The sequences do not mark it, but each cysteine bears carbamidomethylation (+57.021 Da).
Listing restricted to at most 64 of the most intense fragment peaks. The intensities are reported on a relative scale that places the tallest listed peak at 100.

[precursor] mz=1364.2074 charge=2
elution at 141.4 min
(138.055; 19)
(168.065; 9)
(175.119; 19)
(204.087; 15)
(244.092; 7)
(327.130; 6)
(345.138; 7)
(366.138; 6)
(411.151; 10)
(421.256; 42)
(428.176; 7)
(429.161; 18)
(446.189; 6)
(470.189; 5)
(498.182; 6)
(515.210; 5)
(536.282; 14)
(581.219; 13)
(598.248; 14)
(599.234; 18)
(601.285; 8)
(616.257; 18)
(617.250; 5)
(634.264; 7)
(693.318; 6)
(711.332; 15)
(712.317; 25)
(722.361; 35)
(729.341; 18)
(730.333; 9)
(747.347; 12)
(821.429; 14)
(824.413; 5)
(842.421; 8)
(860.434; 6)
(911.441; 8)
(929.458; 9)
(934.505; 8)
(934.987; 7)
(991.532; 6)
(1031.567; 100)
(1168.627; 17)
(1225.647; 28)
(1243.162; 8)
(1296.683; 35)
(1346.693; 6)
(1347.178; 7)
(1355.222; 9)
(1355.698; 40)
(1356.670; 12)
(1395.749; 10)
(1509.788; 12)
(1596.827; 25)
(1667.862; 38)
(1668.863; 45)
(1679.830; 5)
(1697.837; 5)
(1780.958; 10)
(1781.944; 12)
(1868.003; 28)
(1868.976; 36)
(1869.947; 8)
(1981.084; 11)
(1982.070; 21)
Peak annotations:
175.119 y1 +R
421.256 y3 +FV
536.282 y4 +D
722.361 y5 +W
821.429 y6 +V
934.505 y7 +L
1031.567 y8 +P
1168.627 y9 +H
1225.647 y10 +G
1296.683 y11 +A
1395.749 y12 +V
1509.788 y13 +N
1596.827 y14 +S
1667.862 y15 +A
1780.958 y16 +I
244.092 b2 +QD
345.138 b3 +T
446.189 b4 +T
634.264 b6 +ST
747.347 b7 +I
860.434 b8 +I
327.130 b3-H2O
428.176 b4-H2O
429.161 b4-NH3
515.210 b5-H2O
616.257 b6-H2O
729.341 b7-H2O
842.421 b8-H2O
929.458 b9-H2O
1679.830 b17-NH3
1355.698 precursor-NH3++
1668.863 y15 M+1
Rank 1: QDTTSTIISIASNVAGHPLVWDFVR [99%]
Modified residues: none
Chemical formula: C122H191N33O38
Share of listed intensity explained: 63%
Species: Mus musculus
Neutral mass: 2726.400 Da
Order not fixed by the main ion series: Q1-D2, S5-T6, F23-V24

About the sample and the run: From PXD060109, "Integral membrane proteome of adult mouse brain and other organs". The sample originates from Mus musculus. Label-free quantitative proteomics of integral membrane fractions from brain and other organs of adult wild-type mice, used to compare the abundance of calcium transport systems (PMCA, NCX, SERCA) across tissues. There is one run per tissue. Digestion was done with trypsin.